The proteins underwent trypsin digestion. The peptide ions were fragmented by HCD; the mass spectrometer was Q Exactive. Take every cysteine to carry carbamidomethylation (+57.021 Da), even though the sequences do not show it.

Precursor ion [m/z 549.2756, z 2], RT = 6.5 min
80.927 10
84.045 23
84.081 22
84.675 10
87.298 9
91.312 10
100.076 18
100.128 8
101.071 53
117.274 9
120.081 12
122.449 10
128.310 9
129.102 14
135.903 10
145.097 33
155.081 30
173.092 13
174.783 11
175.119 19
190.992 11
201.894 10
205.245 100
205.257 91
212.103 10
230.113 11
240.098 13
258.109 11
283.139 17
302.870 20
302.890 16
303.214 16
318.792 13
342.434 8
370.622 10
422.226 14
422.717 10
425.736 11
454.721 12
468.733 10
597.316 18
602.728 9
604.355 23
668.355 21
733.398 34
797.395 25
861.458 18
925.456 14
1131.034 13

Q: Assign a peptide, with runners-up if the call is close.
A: ATQEAFM[Oxidation]KR
Probability correct: 0.99

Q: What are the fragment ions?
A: y1 175.119; y2 303.214; y4 597.316; y5 668.355; y6 797.395; y7 925.456; b2 173.092; y5-CH4SO 604.355; y6-CH4SO 733.398; y7-CH4SO 861.458; y7-NH3²⁺ 454.721; b2-H2O 155.081; b3-H2O 283.139; a2 145.097; E-H2O immonium 84.045; K-NH3 immonium 84.081; Q immonium 101.071; F immonium 120.081